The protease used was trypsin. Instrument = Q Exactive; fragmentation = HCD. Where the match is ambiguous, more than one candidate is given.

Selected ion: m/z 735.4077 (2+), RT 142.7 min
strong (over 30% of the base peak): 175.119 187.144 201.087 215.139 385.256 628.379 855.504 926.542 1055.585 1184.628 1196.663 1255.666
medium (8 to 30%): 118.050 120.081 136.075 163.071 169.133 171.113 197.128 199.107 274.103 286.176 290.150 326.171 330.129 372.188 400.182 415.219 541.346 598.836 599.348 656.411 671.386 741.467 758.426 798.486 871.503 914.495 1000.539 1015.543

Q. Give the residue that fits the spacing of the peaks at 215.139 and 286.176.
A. Gap 71.037: alanine (A), residue mass 71.037.

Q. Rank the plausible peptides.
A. TLAEEAGGLSGVPLR
Confidence: very likely

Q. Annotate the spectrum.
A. 171.113 int. GL | 175.119 y1 | 187.144 a2 | 197.128 b2-18 | 201.087 int. AE | 215.139 b2 | 286.176 b3 | 330.129 int. AEE | 385.256 y3 | 415.219 b4 | 541.346 y5 | 628.379 y6 | 741.467 y7 | 798.486 y8 | 855.504 y9 | 926.542 y10 | 1055.585 y11 | 1184.628 y12 | 1255.666 y13

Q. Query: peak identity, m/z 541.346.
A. The ion y5 gives the peak at m/z 541.346; it corresponds to the last 5 residues (GVPLR), charge 1+.

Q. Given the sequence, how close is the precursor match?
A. The expected m/z is 735.4016, making the error +8.4 ppm.